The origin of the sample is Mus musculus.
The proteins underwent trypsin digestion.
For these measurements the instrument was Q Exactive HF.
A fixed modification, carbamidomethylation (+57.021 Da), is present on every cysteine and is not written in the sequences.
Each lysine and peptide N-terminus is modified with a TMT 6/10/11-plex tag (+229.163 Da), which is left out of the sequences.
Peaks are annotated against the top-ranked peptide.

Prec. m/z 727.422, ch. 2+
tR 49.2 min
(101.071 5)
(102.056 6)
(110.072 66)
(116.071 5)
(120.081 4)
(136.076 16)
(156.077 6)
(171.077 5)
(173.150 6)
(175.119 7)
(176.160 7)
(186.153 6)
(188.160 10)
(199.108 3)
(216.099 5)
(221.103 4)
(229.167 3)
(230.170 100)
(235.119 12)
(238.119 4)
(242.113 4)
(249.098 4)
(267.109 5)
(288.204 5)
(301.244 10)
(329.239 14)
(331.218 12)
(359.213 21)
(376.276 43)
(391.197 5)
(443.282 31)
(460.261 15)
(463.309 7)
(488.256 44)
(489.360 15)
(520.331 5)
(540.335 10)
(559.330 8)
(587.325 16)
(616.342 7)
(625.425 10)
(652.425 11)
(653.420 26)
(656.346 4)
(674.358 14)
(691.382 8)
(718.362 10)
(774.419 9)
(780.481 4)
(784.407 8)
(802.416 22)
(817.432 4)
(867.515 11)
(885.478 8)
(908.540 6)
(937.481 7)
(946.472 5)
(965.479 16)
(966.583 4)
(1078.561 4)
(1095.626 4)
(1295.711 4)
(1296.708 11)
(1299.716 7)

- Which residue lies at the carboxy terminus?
  K, lysine.

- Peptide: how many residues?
  The peptide is 8 residues long.

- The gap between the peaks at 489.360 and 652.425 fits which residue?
  The residue mass of tyrosine (Y) is 163.063, which matches the gap of 163.065.

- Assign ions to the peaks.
  101.071 [Q immonium]; 102.056 [E immonium]; 136.076 [Y immonium]; 230.170 [cleaved tag]; 331.218 [a1]; 359.213 [b1]; 376.276 [y1]; 460.261 [a2]; 488.256 [b2]; 489.360 [y2]; 559.330 [a3]; 587.325 [b3]; 652.425 [y3]; 656.346 [b4-H2O]; 674.358 [b4]; 774.419 [a5]; 780.481 [y4]; 784.407 [b5-H2O]; 802.416 [b5]; 867.515 [y5]; 937.481 [a6]; 965.479 [b6]; 966.583 [y6]; 1078.561 [b7]; 1095.626 [y7]

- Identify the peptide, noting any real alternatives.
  {"EEVSQYLK": 0.99}

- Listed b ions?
  b1, b2, b3, b4, b5, b6 and b7.